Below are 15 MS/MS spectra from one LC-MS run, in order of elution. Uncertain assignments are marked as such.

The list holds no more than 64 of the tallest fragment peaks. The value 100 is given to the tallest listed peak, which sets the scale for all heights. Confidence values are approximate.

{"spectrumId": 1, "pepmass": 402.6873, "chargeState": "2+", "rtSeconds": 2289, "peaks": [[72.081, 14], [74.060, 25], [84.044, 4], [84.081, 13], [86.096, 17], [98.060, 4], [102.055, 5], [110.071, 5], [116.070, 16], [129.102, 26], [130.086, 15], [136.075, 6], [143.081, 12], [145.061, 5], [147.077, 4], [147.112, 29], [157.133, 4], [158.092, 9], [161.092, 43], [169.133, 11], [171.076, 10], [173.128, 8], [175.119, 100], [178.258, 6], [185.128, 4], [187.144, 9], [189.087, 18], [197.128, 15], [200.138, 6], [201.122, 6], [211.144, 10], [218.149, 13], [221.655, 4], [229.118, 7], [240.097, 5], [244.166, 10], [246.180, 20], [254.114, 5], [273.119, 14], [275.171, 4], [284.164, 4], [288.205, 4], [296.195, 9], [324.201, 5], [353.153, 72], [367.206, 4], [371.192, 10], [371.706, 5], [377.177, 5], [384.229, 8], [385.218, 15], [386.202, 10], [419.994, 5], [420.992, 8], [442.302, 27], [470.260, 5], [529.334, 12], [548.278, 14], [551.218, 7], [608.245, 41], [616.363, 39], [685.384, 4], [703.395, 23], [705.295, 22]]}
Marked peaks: y(1)+ (175.119); y(3)+ (377.177); y(4)+ (551.218); y(5)+ (608.245); y(6)+ (705.295); y(6)++ (353.153); b(2)+ (197.128); y(1)-NH3+ (158.092); y(2)-NH3+ (273.119); a(2)+ (169.133); imm. V (72.081)
Top hit: VPGC[+71.0371]SDR [probable]
Looks chimeric with: TSSSPVVK (2+, m/z 402.73): y(1)+ (147.112); b(2)+ (189.087); y(2)+ (246.180); y(4)+ (442.302); y(5)+ (529.334); y(6)+ (616.363); y(7)+ (703.395)

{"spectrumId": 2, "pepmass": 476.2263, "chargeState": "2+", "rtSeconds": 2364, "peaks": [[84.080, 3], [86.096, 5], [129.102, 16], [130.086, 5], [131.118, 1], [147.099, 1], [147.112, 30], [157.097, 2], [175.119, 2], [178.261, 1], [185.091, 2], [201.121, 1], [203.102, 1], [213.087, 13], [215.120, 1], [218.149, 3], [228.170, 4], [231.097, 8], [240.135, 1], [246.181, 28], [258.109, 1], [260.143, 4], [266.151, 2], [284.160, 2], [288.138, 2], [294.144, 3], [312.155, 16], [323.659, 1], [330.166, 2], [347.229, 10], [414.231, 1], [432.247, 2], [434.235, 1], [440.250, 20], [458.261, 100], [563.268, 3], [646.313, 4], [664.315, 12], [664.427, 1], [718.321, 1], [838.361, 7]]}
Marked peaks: y(1)+ (147.112); y(2)+ (218.149); y(5)+ (563.268); y(6)+ (664.315); y(7)+ (838.361); b(2)+ (288.138); y(1)-H2O+ (129.102); y(1)-NH3+ (130.086); y(2)-NH3+ (201.121); y(3)-NH3+ (330.166); y(6)-H2O++ (323.659); a(2)+ (260.143); imm. K-NH3 (84.080); imm. L/I (86.096)
Top hit: LC[+71.0371]TSEEAK [probable]

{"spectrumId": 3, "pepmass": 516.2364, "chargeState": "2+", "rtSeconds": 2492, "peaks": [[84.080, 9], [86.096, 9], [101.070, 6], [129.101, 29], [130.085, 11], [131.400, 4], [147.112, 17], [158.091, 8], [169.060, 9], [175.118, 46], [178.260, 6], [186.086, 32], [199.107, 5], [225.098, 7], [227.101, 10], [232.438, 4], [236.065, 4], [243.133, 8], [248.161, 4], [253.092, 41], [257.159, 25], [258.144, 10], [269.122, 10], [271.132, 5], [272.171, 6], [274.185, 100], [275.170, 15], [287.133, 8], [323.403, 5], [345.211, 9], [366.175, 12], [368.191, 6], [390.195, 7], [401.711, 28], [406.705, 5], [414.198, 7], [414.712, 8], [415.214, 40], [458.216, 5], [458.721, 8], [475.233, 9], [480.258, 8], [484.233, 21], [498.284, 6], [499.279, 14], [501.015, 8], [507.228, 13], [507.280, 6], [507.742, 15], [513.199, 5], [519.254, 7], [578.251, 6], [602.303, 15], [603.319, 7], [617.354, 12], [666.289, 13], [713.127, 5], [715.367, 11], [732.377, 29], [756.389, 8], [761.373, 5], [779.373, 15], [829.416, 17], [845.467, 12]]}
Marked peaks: y(1)+ (147.112); y(2)+ (248.161); y(3)+ (345.211); y(4)+ (519.254); y(5)+ (666.289); y(6)+ (779.373); y(6)++ (390.195); y(7)++ (458.721); b(2)+ (253.092); b(3)+ (366.175); y(1)-H2O+ (129.101); y(1)-NH3+ (130.085); y(6)-H2O+ (761.373); a(2)+ (225.098); prec-CH4SO++ (484.233); prec-H2O++ (507.228); imm. K-NH3 (84.080); imm. L/I (86.096)
Top hit: DHIM[+15.9949]C[+71.0371]PTK [probable]

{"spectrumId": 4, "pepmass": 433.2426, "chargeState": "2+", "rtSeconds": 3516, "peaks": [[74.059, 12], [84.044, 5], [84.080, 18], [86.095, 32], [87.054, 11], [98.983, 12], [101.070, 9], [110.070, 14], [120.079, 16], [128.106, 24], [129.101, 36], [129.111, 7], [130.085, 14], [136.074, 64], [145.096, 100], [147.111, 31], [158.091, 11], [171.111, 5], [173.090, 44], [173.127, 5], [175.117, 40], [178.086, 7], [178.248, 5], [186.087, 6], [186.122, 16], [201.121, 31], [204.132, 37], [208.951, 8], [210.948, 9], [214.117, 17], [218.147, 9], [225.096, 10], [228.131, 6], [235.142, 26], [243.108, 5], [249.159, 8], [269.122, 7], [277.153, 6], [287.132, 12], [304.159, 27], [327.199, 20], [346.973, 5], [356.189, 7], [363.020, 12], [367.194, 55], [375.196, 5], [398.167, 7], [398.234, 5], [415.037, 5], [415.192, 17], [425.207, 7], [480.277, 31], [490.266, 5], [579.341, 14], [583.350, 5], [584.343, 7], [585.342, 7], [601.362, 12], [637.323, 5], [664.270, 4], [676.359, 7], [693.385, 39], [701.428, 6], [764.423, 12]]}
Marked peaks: y(1)+ (147.111); y(2)+ (204.132); y(3)+ (367.194); y(4)+ (480.277); y(5)+ (579.341); y(6)+ (693.385); y(7)+ (764.423); b(2)+ (173.090); b(3)+ (287.132); y(1)-H2O+ (129.101); y(1)-NH3+ (130.085); y(2)-H2O+ (186.122); y(6)-NH3+ (676.359); b(3)-H2O+ (269.122); a(1)+ (74.059); a(2)+ (145.096); internal AN-CO (158.091); internal AN (186.087); internal NV (214.117); internal LY-CO (249.159); internal LY (277.153); internal NVL (327.199); internal ANVL (398.234); imm. K-NH3 (84.080); imm. L/I (86.095); imm. N (87.054); imm. Y (136.074)
Top hit: TANVLYGK [confident]
Elemental formula: C39H64N10O12; Mass error: +0.1 ppm; Cleavages seen: 7 of 7; Residues whose order the peaks leave open: none

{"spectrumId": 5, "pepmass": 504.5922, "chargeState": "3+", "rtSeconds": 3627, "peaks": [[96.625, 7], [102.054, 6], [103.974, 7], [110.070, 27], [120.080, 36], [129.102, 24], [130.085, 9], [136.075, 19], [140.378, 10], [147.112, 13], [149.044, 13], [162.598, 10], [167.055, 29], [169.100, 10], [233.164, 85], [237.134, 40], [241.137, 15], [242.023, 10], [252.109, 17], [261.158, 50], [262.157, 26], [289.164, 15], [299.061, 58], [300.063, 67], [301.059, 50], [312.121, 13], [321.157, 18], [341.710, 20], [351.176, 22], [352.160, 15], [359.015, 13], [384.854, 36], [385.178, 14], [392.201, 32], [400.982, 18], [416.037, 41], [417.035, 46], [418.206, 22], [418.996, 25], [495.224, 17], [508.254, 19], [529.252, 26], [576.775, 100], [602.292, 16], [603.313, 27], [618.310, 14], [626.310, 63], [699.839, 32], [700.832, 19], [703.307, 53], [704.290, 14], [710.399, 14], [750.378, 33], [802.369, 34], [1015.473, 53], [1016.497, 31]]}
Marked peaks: y(1)+ (147.112); y(2)+ (321.157); y(3)+ (392.201); y(4)+ (529.252); y(5)+ (703.307); y(5)++ (352.160); y(6)+ (802.369); y(8)+ (1015.473); y(8)++ (508.254); y(9)++ (576.775); y(9)+++ (384.854); y(10)++ (626.310); y(11)++ (699.839); b(2)+ (261.158); b(6)+ (710.399); y(1)-H2O+ (129.102); y(1)-NH3+ (130.085); a(2)+ (233.164); internal VH (237.134); internal HN (252.109); internal VHN (351.176); imm. H (110.070); imm. F (120.080)
Top hit: LFVHNVVC[+71.0371]HAC[+71.0371]K [probable]

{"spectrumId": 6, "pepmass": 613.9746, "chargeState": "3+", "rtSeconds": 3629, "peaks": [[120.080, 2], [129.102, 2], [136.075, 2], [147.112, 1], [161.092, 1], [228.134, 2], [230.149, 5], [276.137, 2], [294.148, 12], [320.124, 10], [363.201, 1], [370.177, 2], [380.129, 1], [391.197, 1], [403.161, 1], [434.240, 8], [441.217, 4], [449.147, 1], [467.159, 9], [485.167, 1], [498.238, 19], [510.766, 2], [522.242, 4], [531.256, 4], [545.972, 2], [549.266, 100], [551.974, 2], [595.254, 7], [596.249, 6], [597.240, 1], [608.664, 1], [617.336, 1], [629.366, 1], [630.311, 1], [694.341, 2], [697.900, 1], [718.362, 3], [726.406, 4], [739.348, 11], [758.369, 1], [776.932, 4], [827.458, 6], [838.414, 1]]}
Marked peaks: y(7)+ (718.362); y(10)++ (510.766); y(12)-NH3++ (630.311); y(13)-NH3++ (694.341); y(14)-NH3++ (758.369); imm. F (120.080)
Top hit: (-17.03)-QPVQQQQSSKPNFGAGR [possible]

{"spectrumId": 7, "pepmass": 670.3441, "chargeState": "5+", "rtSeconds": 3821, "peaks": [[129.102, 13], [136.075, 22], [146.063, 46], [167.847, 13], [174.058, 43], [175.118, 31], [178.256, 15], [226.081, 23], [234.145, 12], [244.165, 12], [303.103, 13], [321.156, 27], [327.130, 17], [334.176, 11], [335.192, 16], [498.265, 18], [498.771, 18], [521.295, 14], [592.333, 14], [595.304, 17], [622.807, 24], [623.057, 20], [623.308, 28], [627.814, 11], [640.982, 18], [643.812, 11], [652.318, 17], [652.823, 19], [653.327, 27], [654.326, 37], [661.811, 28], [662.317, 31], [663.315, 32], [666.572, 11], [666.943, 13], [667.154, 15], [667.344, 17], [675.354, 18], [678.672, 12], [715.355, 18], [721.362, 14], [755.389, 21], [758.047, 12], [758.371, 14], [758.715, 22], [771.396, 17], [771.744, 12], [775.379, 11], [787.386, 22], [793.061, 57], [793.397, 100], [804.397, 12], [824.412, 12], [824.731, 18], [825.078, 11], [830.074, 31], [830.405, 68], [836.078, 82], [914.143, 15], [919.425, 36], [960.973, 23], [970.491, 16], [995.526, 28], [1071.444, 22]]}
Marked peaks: y(2)+ (244.165); y(6)+ (675.354); y(7)+ (804.397); y(8)+ (919.425); y(1)-H2O+ (129.102); b(3)-NH3+ (327.130); b(11)-NH3++ (652.318); prec-NH3^5 (666.943); b(11)-NH3++ iso1 (652.823); b(11)-NH3++ iso2 (653.327)
Top hit: QQSHQPQVLHHQTSLKPIQNVDEGC[+71.0371]ISPK [possible]

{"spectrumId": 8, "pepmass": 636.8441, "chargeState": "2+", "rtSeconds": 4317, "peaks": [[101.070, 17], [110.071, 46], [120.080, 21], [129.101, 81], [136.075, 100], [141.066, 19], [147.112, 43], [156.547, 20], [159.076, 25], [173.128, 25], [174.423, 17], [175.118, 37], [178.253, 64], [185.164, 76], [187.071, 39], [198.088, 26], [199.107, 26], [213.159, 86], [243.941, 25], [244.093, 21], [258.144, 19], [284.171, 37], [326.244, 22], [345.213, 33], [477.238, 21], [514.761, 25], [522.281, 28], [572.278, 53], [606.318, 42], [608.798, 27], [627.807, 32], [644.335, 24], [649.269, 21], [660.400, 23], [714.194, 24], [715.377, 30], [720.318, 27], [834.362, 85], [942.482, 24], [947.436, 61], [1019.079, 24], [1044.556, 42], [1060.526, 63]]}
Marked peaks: y(1)+ (147.112); y(6)+ (649.269); y(7)+ (720.318); y(8)+ (834.362); y(9)+ (947.436); y(10)+ (1060.526); b(2)+ (213.159); b(3)+ (326.244); y(1)-H2O+ (129.101); a(2)+ (185.164)
Top hit: IVLLNASNEGDK [confident]
Elemental formula: C54H93N15O20; Mass error: +1.2 ppm; Cleavages seen: 6 of 11; Residues whose order the peaks leave open: I1-V2, S7-D11

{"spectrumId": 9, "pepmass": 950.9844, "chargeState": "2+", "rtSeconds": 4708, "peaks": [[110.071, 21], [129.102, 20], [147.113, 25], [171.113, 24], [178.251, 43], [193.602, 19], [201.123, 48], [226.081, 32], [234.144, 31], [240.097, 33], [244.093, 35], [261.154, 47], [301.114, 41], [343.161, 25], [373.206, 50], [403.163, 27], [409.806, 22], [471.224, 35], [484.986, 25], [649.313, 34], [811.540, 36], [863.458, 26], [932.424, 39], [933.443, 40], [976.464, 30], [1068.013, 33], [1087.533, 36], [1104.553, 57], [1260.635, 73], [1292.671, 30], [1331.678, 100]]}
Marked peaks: y(1)+ (147.113); y(2)+ (261.154); y(6)+ (649.313); y(10)+ (1104.553); y(12)+ (1260.635); y(13)+ (1331.678); b(2)+ (171.113); b(5)+ (471.224); y(1)-H2O+ (129.102); y(10)-NH3+ (1087.533); internal NEG (301.114); internal VNE (343.161)
Top hit: AVNEGVAGVQLDVSETANK [probable]
Elemental formula: C79H133N23O31; Mass error: +0.2 ppm; Cleavages seen: 8 of 18; Residues whose order the peaks leave open: A1-V2, N3-G5, G8-V9, Q10-V13, S14-A17

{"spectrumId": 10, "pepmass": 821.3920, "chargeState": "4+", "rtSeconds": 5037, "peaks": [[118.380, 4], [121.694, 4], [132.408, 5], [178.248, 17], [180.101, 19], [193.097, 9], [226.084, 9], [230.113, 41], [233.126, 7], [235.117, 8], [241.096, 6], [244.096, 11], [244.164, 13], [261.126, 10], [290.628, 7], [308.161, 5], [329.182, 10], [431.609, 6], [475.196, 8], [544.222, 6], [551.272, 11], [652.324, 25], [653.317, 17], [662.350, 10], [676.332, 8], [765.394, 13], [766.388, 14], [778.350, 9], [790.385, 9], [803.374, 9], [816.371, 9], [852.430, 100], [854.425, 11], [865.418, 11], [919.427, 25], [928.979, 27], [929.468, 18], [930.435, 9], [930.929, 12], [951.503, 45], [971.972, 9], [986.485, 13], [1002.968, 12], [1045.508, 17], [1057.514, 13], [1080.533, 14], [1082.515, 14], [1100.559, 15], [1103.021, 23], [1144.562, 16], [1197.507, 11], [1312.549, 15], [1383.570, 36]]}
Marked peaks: y(4)+ (551.272); y(5)+ (652.324); y(6)+ (765.394); y(7)+ (852.430); y(8)+ (951.503); y(9)+ (1080.533); b(2)+ (230.113); b(3)+ (329.182); b(6)+ (662.350); b(9)+ (1057.514); b(10)+ (1144.562); b(16)++ (930.435); y(11)-NH3++ (653.317); b(17)-H2O++ (971.972); internal PH (235.117); internal MTQN (475.196); b(16)++ iso1 (930.929)
Top hit: TQVPHVYTMSPTKEEMTQNEVSITC[+71.0371]MVK [probable]

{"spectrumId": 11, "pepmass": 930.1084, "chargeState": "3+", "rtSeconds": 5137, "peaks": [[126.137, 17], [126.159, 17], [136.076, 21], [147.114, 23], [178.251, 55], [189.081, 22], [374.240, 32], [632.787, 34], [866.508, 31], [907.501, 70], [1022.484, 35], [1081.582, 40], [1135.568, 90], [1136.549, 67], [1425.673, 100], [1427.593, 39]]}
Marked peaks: y(1)+ (147.114); y(4)+ (374.240); y(10)+ (1081.582); y(14)+ (1425.673); b(9)+ (1022.484); b(11)++ (632.787); imm. Y (136.076)
Top hit: SEPHITELDNQVGDGDC[+71.0371]GYTLVAGVK [possible]

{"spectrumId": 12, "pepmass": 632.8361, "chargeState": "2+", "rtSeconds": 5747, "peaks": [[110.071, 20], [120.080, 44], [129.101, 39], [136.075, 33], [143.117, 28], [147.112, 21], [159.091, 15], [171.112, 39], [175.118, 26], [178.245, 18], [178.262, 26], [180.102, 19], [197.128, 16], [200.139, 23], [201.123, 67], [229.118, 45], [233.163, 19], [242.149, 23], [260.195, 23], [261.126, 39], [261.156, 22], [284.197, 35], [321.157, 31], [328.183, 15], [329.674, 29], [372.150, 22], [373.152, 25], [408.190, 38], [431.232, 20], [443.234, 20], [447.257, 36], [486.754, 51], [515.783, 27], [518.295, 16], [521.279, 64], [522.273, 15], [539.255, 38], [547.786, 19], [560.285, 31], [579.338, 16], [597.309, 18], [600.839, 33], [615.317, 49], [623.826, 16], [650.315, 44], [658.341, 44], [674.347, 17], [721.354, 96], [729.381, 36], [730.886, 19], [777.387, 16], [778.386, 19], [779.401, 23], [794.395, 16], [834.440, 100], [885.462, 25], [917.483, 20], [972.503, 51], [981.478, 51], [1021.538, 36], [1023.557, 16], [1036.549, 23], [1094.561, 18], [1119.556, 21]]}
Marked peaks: y(1)+ (147.112); y(2)+ (321.157); y(3)+ (408.190); y(4)+ (521.279); y(5)+ (650.315); y(6)+ (721.354); y(7)+ (834.440); y(8)+ (981.478); y(9)+ (1094.561); y(9)++ (547.786); b(2)+ (171.112); b(3)+ (284.197); b(4)+ (431.232); y(1)-H2O+ (129.101); y(9)-CH4SO++ (515.783); a(2)+ (143.117); prec-CH4SO++ (600.839); prec-H2O++ (623.826)
Top hit: GLLM[+15.9949]LAELSC[+71.0371]K [probable]
Looks chimeric with: LKDNHATYQLDLFSGVAHGFAAR (4+, m/z 633.58): y(1)+ (175.118); y(6)+ (658.341); y(7)+ (729.381); y(9)+ (885.462); y(10)+ (972.503)

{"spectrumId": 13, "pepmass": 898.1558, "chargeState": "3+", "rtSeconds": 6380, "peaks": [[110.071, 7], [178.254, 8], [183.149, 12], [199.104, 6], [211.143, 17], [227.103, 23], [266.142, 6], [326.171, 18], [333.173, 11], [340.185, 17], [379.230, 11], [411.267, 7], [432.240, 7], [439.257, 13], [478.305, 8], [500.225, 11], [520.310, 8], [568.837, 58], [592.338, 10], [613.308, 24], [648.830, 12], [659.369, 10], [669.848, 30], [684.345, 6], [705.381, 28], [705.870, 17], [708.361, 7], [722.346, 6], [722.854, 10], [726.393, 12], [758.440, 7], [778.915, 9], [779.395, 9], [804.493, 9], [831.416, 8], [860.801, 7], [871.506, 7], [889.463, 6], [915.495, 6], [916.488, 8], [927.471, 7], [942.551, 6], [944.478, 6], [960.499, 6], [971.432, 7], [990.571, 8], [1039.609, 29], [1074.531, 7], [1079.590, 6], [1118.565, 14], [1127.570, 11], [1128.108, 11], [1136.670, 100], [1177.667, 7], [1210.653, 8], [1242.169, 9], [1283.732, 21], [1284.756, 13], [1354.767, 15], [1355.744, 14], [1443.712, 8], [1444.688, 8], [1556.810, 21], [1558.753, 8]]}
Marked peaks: y(3)+ (333.173); y(4)+ (432.240); y(6)+ (659.369); y(7)+ (758.440); y(9)+ (942.551); y(10)+ (1039.609); y(10)++ (520.310); y(11)+ (1136.670); y(11)++ (568.837); y(12)+ (1283.732); y(13)+ (1354.767); b(2)+ (211.143); b(3)+ (340.185); b(4)+ (439.257); b(5)+ (613.308); b(6)+ (726.393); b(10)+ (1210.653); b(11)++ (669.848); b(13)+ (1556.810); b(13)++ (778.915); b(6)-H2O+ (708.361); a(2)+ (183.149); internal PE (227.103); internal PEV (326.171); internal PPAIV (478.305); internal YAHQ (500.225); imm. H (110.071)
Top hit: LPEVC[+71.0371]ILYAHQAFPPAIVNLVADK [probable]

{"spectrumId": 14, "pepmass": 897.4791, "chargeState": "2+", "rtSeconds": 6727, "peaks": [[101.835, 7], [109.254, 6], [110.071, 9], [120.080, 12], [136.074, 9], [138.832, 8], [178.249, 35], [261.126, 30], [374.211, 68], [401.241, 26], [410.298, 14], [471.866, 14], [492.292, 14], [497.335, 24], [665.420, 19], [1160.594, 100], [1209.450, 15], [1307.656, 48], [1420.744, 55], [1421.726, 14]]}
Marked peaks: y(4)+ (492.292); y(10)+ (1160.594); y(11)+ (1307.656); y(12)+ (1420.744); b(2)+ (261.126); b(3)+ (374.211); imm. F (120.080)
Top hit: M(+15.99)LILFPDELVDIFGR [probable]
Elemental formula: C84H132N18O23S; Mass error: +0.2 ppm; Cleavages seen: 5 of 14; Residues whose order the peaks leave open: M1-L2, P6-D11, I12-R15

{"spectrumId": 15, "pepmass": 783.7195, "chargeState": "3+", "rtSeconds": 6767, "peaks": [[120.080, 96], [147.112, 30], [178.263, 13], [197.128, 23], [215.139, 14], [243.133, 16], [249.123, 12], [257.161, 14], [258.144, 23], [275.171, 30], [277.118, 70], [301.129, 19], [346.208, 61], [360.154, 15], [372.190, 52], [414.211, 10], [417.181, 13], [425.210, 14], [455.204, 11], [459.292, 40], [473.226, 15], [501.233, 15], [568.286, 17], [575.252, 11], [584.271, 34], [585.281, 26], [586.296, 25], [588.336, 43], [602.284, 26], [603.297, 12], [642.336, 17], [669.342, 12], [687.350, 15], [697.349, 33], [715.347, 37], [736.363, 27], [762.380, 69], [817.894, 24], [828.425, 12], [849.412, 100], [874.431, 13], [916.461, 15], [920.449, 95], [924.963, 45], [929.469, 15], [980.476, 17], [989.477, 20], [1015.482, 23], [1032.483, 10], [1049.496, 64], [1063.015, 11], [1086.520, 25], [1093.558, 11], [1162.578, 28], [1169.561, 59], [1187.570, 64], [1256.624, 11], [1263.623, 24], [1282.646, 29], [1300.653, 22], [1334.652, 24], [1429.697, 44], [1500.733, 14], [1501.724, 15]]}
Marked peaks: y(1)+ (147.112); y(2)+ (275.171); y(3)+ (346.208); y(4)+ (459.292); y(5)+ (588.336); y(6)+ (762.380); y(7)+ (849.412); y(7)++ (425.210); y(8)+ (920.449); y(9)+ (1049.496); y(10)+ (1162.578); y(11)+ (1263.623); y(12)+ (1334.652); y(13)++ (736.363); y(14)++ (817.894); y(15)++ (874.431); y(16)++ (924.963); y(17)++ (989.477); y(18)++ (1063.015); b(3)+ (372.190); b(4)+ (501.233); b(5)+ (602.284); b(8)+ (1015.482); b(9)+ (1086.520); b(10)+ (1187.570); b(11)+ (1300.653); b(12)+ (1429.697); b(12)++ (715.347); b(13)+ (1500.733); y(2)-H2O+ (257.161); y(2)-NH3+ (258.144); y(17)-H2O++ (980.476); b(5)-H2O+ (584.271); b(6)-H2O+ (697.349); b(10)-H2O+ (1169.561); b(10)-H2O++ (585.281); b(11)-H2O+ (1282.646); a(2)+ (197.128); internal TI (215.139); internal LE (243.133); internal FE-CO (249.123); internal FE (277.118); internal YH (301.129); internal IYH (414.211); internal C[+71.0371]EL (417.181); imm. F (120.080); b(13)+ iso1 (1501.724)
Top hit: [-17.0265]-QIFETIYHATLEASC[+71.0371]ELAQK [probable]

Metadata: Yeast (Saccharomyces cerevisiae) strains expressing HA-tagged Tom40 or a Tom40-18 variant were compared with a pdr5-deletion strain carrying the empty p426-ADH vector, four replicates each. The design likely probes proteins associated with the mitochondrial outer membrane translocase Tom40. Protein cleavage by trypsin. Fragmentation = HCD.